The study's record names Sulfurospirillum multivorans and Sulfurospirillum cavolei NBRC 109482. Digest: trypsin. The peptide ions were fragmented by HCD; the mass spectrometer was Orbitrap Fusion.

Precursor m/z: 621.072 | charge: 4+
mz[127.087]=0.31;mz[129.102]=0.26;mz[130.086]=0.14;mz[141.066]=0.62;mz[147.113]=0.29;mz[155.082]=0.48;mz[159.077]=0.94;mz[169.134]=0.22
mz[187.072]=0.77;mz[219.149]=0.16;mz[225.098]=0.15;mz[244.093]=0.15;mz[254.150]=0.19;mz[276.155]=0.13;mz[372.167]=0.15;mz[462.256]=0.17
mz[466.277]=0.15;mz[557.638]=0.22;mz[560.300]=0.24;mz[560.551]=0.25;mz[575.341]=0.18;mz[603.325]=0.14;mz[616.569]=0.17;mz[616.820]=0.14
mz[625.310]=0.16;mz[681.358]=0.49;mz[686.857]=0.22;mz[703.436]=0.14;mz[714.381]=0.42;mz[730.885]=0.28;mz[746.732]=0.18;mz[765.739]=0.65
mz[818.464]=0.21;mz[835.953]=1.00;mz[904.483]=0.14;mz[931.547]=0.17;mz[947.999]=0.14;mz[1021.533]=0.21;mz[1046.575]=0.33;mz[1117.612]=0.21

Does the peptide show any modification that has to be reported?
No, none.

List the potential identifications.
GEGPVFSHPITNQADLDKLSVEK
Conf.: 99%

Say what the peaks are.
mz,ion
147.113,y1
276.155,y2
462.256,y4
575.341,y5
703.436,y6
818.464,y7
931.547,y8
466.277,y8^2
1046.575,y9
1117.612,y10
730.885,y13^2
835.953,y15^2
557.638,y15^3
904.483,y16^2
603.325,y16^3
947.999,y17^2
1021.533,y18^2
681.358,y18^3
714.381,y19^3
746.732,y20^3
560.300,y20^4
765.739,y21^3
187.072,b2
244.093,b3
129.102,y1-H2O
130.086,y1-NH3
159.077,a2
616.569,prec-H2O^4
616.820,prec-NH3^4
127.087,GP-CO internal
155.082,GP internal
225.098,SH internal
254.150,GPV internal
372.167,FSH internal
560.551,y20^4 13C